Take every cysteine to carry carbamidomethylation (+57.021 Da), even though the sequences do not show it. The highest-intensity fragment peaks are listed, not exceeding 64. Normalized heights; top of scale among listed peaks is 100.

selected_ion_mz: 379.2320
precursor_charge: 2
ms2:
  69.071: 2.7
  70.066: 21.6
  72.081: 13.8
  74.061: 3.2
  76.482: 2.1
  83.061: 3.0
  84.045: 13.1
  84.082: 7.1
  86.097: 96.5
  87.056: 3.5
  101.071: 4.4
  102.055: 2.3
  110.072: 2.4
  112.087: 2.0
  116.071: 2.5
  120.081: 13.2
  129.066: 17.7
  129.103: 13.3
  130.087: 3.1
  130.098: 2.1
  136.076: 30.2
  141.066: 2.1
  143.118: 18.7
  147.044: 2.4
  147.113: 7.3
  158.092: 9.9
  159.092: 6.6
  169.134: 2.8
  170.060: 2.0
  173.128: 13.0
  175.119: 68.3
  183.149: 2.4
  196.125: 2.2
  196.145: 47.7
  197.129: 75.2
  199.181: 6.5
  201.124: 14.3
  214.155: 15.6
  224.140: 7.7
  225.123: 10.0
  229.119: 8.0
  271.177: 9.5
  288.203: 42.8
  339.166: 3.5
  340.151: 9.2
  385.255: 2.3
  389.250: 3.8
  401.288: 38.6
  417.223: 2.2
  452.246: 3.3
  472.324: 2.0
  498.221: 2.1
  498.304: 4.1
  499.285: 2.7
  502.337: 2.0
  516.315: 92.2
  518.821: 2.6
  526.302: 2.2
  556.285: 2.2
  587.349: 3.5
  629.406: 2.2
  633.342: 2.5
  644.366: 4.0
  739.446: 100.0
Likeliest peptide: AGLDLLR
Confidence: 95%
Other candidates: nothing close
Modifications: none
Theoretical neutral mass: 756.4494 Da
Precursor mass error: +0.1 ppm
Explained intensity: 47%
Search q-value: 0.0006
Precursor neutral mass: 756.449 Da
Termini: one end was not made by the enzyme
Residues whose order the peaks leave open: A1-G2
Peaks accounted for:
175.119 → y1
288.203 → y2
401.288 → y3
516.315 → y4
129.066 → b2
158.092 → y1-NH3
271.177 → y2-NH3
498.304 → y4-H2O
499.285 → y4-NH3
224.140 → b3-H2O
339.166 → b4-H2O
101.071 → a2
214.155 → a3
201.124 → internal LD-CO
229.119 → internal LD
86.097 → imm(L/I)
112.087 → imm(R-NH3)

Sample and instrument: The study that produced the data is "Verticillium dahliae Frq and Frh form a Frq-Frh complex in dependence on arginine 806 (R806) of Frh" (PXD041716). Sample species: Verticillium dahliae JR2. Sample details: strain: JR2; material: mycelium; medium: simulated xylem medium; time: 2 days; extract: GFP pull-down eluate. The enzyme used for digestion was trypsin. Spectra from Q Exactive HF. Peaks come from MaxQuant's processed lists, in which most multiply charged fragments are given as 1+.